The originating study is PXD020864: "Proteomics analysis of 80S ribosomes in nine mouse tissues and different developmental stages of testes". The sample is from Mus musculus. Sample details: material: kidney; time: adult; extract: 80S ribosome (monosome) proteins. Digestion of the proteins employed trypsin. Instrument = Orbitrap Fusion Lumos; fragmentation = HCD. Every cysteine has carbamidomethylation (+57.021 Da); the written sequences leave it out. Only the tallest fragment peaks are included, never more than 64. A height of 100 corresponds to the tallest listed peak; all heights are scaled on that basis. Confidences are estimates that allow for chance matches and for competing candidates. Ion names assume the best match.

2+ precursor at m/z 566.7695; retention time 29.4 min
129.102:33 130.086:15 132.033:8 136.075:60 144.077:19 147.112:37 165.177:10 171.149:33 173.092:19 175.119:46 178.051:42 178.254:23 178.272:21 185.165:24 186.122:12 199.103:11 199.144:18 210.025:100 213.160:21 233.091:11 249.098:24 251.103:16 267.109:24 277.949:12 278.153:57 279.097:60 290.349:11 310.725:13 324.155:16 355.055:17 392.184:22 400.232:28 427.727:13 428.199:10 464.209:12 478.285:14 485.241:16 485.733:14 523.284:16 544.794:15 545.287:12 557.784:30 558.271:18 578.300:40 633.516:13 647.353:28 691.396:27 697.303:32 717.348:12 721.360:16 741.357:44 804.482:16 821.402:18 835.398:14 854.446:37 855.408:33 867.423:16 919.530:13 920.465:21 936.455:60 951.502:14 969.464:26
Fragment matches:
ion	m/z
y1-H2O	129.102
y1-NH3	130.086
Y immonium	136.075
y1	147.112
a2	251.103
y2	278.153
b2	279.097
b3	392.184
y7++	427.727
b7++	428.199
y8++	485.241
y5	578.300
y6	741.357
y7	854.446
y8	969.464
Best candidate: YDLYGKDMK
Match probability: 0.99
Intensity explained: 32%
Backbone bonds with an ion: 6 of 8
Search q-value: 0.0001
Neutral mass: 1131.524 Da